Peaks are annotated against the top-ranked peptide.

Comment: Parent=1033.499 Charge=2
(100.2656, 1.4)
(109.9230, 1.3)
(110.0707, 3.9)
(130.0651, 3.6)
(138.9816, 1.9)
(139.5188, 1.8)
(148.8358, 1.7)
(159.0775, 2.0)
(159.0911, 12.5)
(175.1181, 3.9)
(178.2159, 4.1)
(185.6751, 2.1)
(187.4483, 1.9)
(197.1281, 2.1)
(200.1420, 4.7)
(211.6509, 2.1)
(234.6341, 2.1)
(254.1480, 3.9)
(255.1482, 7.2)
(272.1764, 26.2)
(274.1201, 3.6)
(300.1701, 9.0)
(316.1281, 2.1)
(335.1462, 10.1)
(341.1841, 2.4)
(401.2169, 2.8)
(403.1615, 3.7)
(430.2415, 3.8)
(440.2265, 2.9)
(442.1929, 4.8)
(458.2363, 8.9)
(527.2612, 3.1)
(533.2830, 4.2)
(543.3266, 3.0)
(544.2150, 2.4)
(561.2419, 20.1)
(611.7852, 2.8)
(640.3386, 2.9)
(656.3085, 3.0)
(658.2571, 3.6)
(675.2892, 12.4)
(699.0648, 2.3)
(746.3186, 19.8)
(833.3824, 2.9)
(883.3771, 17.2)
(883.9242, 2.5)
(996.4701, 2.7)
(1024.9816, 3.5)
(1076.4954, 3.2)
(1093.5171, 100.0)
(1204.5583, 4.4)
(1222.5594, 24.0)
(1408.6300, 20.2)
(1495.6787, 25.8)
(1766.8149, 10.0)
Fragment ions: y1 +R = 175.1181; y2 +C(cam) = 335.1462; y4 +PE = 561.2419; y5 +N = 675.2892; y6 +A = 746.3186; y7 +H = 883.3771; y8 +L = 996.4701; y9 +P = 1093.5171; y10 +E = 1222.5594; y10(2+) = 611.7852; y11 +W = 1408.6300; y12 +S = 1495.6787; y14(2+) +GL = 833.3824; y15 +T = 1766.8149; y15(2+) = 883.9242; b2 +WI = 300.1701; b3 +T = 401.2169; b4 +G = 458.2363; y4-17 = 544.2150; y5-17 = 658.2571; y9-17 = 1076.4954; y10-18 = 1204.5583; b4-18 = 440.2265; b6-18 = 640.3386; a2 = 272.1764; a4 = 430.2415; prec-17(2+) = 1024.9816; int. TG = 159.0775; int. SW = 274.1201; int. WE = 316.1281; int. SWE = 403.1615; int. PLHAN = 533.2830; imm H = 110.0707; imm W = 159.0911
Proposed sequence: WITGLSWEPLHANPEC(cam)R, 99%
Chemical formula: C93H136N26O26S
Calculated mass: 2064.9840 Da
Intensity explained: 86%
Bonds covered: 14 of 16
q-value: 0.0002
Neutral mass: 2064.983 Da

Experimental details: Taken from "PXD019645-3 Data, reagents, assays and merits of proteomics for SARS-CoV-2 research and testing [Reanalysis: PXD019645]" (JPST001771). Sample details: material: cells. The peptides result from digestion with trypsin. Measured on Orbitrap Fusion Lumos.